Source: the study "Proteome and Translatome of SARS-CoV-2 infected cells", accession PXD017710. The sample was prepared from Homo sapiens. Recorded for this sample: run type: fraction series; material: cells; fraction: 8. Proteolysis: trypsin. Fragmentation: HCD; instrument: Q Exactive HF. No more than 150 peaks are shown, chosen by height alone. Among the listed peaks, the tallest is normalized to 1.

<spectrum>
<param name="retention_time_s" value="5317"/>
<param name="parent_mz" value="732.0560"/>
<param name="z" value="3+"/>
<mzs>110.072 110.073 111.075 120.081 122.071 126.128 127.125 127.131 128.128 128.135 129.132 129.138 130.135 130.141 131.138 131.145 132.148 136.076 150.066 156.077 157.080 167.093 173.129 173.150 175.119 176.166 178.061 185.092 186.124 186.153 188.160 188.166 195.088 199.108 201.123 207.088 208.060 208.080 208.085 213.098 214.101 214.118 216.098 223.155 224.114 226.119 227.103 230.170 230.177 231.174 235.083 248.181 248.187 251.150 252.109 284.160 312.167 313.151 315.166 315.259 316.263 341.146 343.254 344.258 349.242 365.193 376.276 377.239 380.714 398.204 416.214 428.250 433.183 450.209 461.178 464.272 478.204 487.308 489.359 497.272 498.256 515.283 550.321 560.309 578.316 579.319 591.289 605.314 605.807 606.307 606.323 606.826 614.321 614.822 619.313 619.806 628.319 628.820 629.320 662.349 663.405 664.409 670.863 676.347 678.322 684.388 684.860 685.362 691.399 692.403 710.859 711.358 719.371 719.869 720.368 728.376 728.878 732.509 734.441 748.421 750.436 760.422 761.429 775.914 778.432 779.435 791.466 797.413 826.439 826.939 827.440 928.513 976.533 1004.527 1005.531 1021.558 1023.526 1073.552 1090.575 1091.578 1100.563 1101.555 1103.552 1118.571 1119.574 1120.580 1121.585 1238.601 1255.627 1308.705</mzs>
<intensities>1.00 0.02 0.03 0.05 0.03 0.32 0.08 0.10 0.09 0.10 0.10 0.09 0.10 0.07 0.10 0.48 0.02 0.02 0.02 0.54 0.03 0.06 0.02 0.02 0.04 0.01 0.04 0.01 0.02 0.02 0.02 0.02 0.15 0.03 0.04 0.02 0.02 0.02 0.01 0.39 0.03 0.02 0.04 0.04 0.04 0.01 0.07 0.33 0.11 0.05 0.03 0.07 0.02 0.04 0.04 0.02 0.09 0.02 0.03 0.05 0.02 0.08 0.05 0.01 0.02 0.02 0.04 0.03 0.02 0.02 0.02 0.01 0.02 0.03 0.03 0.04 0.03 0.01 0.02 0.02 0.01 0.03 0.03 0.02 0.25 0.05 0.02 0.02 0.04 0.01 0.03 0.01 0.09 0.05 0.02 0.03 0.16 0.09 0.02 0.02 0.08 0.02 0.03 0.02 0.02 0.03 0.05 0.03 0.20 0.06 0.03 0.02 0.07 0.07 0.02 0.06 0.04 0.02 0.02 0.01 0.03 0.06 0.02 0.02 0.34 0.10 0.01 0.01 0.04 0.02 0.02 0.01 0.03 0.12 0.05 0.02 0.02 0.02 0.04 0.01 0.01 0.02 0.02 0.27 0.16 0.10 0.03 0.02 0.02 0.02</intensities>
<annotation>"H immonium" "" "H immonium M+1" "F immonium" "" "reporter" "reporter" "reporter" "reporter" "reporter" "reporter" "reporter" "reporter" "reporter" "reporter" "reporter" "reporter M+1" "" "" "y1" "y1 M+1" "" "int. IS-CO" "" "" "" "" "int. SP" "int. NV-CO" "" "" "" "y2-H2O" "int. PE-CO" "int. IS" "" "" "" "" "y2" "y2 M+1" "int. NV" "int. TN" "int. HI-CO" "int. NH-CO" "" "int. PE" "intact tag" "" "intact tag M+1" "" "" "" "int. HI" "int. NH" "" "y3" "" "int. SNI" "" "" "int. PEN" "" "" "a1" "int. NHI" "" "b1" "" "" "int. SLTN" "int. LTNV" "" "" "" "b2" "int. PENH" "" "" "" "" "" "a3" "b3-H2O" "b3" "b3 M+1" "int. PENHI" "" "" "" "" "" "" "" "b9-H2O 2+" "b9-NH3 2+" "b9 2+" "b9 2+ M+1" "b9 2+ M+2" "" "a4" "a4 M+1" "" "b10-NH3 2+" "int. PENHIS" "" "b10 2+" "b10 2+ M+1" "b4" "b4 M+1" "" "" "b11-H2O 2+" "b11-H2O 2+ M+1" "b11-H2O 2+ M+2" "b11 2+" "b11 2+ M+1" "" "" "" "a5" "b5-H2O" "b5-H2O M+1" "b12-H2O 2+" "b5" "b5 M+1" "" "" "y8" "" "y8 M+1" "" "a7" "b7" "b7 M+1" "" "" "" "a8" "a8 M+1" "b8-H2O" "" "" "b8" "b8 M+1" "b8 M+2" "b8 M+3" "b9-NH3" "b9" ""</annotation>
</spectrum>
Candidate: [TMT6plex]-FSNISPENHISLTNVVGH
Certainty: 99%
Competing matches: -
Precursor error: +3.7 ppm | Protein: Interferon-inducible double-stranded RNA-dependent protein kinase activator A (PRKRA, O75569) | Protein positions: 192-209 | Protein's organism: Homo sapiens | Neutral mass: 2193.146 Da | Peptide ends: one end was not made by the enzyme | Order not shown by the fragments: P6-E7, L12-V15